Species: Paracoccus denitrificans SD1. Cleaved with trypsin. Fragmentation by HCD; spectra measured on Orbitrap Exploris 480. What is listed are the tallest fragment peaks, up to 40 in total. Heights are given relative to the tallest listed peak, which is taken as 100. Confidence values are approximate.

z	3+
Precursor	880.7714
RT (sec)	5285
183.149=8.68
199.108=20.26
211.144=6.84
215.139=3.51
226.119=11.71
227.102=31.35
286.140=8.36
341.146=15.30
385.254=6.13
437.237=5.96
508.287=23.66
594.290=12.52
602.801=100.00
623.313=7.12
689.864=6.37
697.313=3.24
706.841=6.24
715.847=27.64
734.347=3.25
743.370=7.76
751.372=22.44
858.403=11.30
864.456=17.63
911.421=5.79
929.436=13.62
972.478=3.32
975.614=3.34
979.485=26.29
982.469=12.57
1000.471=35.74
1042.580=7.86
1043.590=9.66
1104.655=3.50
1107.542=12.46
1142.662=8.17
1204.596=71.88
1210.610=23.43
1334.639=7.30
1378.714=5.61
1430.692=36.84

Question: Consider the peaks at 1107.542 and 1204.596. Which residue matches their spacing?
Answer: The spacing of 97.054 matches proline (P), whose residue mass is 97.053.

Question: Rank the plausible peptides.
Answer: FGPDGGLVDAAPLPEPQDIQDGYLR (secure)

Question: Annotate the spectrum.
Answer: 508.287 [y4] | 623.313 [y5 +D] | 751.372 [y6 +Q] | 864.456 [y7 +I] | 979.485 [y8 +D] | 1107.542 [y9 +Q] | 1204.596 [y10 +P] | 602.801 [y10^2] | 1430.692 [y12 +PE] | 715.847 [y12^2] | 743.370 [b8] | 858.403 [b9 +D] | 929.436 [b10 +A] | 1000.471 [b11 +A] | 1210.610 [b13 +PL] | 734.347 [y6-17] | 594.290 [y10-17^2] | 706.841 [y12-18^2] | 911.421 [b10-18] | 982.469 [b11-18] | 972.478 [a11] | 183.149 [int. PL-28] | 199.108 [int. PE-28] | 211.144 [int. PL] | 226.119 [int. PQ] | 227.102 [int. PE] | 341.146 [int. PQD] | 437.237 [int. PLPE] | 697.313 [int. PQDIQD]
Probable co-eluting peptide: DVAAADLEGLVLAHPLR (2+, m/z 880.49): 286.140 [b3] | 385.254 [y3] | 975.614 [y9] | 1104.655 [y10]